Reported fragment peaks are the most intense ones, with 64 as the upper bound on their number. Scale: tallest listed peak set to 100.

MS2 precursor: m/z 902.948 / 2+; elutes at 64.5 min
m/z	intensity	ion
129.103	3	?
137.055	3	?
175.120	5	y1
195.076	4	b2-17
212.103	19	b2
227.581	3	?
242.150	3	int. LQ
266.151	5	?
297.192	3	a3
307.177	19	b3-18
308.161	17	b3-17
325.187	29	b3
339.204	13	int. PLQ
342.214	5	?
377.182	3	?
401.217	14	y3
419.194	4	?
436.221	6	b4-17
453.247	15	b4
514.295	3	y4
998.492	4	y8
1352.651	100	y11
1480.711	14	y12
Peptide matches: {"NPLQPEQSYAYLPER": 0.99}
Calculated monoisotopic mass: 1803.8792 Da | Order taken from the database: N1-P2, P5-Q7, S8-Y11, P13-E14

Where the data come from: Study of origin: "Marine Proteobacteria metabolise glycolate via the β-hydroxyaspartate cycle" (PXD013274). Sample organism: Paracoccus denitrificans PD1222. The sample: strain: PD1222; material: cells; time: mid-exponential phase; extract: SDS lysate, tryptic peptides (SP3). Peptides were produced with trypsin as the protease. The spectra were recorded on Q Exactive.